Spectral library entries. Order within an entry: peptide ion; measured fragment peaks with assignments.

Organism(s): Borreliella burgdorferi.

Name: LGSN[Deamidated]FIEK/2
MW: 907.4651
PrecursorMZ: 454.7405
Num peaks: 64
84.045 4 imm. E-H2O
84.081 8 imm. K-NH3
86.097 100 imm. L/I
102.055 4 imm. E
110.060 7
110.071 3
120.081 4 imm. F
129.102 18 y1-H2O
130.086 6 y1-NH3
131.118 2
136.076 4
141.102 2
143.118 2 a2
147.113 13 y1
169.134 2
175.119 3
187.108 2
195.077 2
197.129 2
199.108 2
201.124 3
211.108 3
213.087 2
215.103 4
227.103 2
229.119 4
231.098 2
240.135 5 b3-H2O
241.082 2
242.187 1
258.145 14 b3
276.139 1
276.156 17 y2
284.125 2
312.120 6
314.171 3
320.162 2
322.104 8
326.136 3
375.225 18
379.199 2
386.217 2
393.178 2
397.209 9
402.215 2
411.188 5
419.241 10
421.173 12
425.204 2
435.189 2
459.156 2
474.293 7
502.252 2
520.242 2 b5
523.252 2
589.321 15
645.338 11
668.327 2
669.315 1
686.338 27
714.332 2
777.379 2 y7-H2O
778.370 3 y7-NH3
795.391 20 y7
Probability: 0.99

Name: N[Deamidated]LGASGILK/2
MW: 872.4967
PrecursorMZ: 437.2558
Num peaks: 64
74.060 13
84.044 7
84.081 26 imm. K-NH3
86.097 76 imm. L/I
88.039 4 a1
101.071 9
102.055 7
110.071 16
120.081 12
126.092 3
129.102 32 y1-H2O
130.086 12 y1-NH3
131.082 3
136.062 15
136.076 10
141.102 5
143.119 3
145.097 46
147.113 24 y1
156.102 3
157.134 3
159.077 3
171.113 3
173.092 18
175.119 9
178.212 6
183.113 9
185.129 4
185.165 6
187.144 10
195.078 3
197.129 4
199.181 3
201.124 100 a2
213.160 8
215.139 7
229.119 14 b2
240.135 3
243.134 5
246.182 7
253.094 4
255.109 4
258.145 3 a3
260.198 11 y2
273.120 6 int. GASG
286.140 4 b3
322.188 3
342.204 17
358.210 10
359.266 7
366.179 3
386.205 8
419.178 4
430.304 4 y4
455.288 7
471.295 3
488.310 8
517.337 8 y5
587.379 15
645.335 3
645.397 45 y7
659.378 6
700.464 21
771.501 6
Probability: 0.99